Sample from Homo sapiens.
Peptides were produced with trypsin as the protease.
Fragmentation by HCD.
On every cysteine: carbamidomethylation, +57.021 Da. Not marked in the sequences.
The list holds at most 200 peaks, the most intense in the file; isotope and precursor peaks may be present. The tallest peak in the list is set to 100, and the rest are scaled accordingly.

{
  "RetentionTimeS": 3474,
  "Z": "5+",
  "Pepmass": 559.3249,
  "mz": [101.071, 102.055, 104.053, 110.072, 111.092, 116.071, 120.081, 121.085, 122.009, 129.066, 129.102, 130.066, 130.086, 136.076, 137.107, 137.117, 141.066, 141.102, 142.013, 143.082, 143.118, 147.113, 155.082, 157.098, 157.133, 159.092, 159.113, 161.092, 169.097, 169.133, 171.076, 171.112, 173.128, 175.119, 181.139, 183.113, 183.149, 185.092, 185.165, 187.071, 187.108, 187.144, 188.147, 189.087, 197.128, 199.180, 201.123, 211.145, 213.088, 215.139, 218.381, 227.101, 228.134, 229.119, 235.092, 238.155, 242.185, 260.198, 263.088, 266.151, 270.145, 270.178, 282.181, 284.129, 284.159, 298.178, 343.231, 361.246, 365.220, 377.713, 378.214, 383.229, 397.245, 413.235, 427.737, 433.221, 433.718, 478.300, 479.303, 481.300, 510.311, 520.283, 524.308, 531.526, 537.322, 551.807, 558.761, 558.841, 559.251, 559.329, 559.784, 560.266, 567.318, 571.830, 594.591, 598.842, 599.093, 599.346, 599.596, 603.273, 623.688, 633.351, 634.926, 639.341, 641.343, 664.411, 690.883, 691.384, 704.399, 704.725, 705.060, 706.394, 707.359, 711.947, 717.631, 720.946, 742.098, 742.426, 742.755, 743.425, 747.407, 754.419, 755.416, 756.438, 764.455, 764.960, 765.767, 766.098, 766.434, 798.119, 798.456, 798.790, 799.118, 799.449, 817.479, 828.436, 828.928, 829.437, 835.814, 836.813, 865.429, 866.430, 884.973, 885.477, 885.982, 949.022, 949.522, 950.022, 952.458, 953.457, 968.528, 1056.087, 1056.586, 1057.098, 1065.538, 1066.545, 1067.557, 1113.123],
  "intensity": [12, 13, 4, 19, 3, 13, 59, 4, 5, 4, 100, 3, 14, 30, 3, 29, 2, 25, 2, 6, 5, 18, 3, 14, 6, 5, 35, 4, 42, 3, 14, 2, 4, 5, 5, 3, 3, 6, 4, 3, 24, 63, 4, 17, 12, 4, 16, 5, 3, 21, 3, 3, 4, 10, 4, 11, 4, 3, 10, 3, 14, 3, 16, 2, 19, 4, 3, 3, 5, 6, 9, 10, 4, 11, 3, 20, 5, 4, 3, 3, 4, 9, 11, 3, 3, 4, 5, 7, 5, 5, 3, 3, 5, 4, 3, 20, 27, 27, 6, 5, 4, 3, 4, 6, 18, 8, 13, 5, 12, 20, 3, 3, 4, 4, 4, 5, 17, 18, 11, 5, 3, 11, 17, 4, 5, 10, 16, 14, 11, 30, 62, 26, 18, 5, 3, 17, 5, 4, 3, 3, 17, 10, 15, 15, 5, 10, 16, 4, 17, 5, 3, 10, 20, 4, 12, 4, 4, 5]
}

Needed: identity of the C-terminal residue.
K = lysine.

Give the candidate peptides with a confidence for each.
VSTLPAITLKLGGKGYKLSPEDYTLK, 99%

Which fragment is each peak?
- 102.055: imm(E)
- 129.102: y1-H2O
- 130.086: y1-NH3
- 136.076: imm(Y)
- 147.113: y1
- 159.113: a2
- 169.097: b2-H2O
- 187.108: b2
- 228.134: int. LGG
- 242.185: y2-H2O
- 260.198: y2
- 270.145: b3-H2O
- 282.181: int. LPA
- 298.178: int. LSP
- 343.231: y3-H2O
- 361.246: y3
- 383.229: b4-H2O
- 433.221: y7++
- 433.718: y7++ M+1
- 524.308: y4
- 639.341: y5
- 664.411: b7-H2O
- 704.399: y19+++
- 707.359: y12++
- 742.098: y20+++
- 742.426: y20+++ M+1
- 742.755: y20+++ M+2
- 765.767: y21+++
- 766.098: y21+++ M+1
- 766.434: y21+++ M+2
- 798.119: y22+++
- 798.456: y22+++ M+1
- 798.790: y22+++ M+2
- 799.118: y22+++ M+3
- 828.436: y15++
- 835.814: y23+++
- 865.429: y7
- 866.430: y7 M+1
- 884.973: y16++
- 885.477: y16++ M+1
- 885.982: y16++ M+2
- 949.022: y17++
- 949.522: y17++ M+1
- 950.022: y17++ M+2
- 952.458: y8
- 953.457: y8 M+1
- 1056.087: y19++
- 1056.586: y19++ M+1
- 1065.538: y9
- 1066.545: y9 M+1
- 1067.557: y9 M+2

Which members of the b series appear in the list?
b2.

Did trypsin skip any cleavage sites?
Yes: after K10, K14 and K17 (3 in all).

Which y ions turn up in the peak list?
y1, y2, y3, y4, y5, y7, y8, y9, y12, y15, y16, y17, y19, y20, y21, y22 and y23.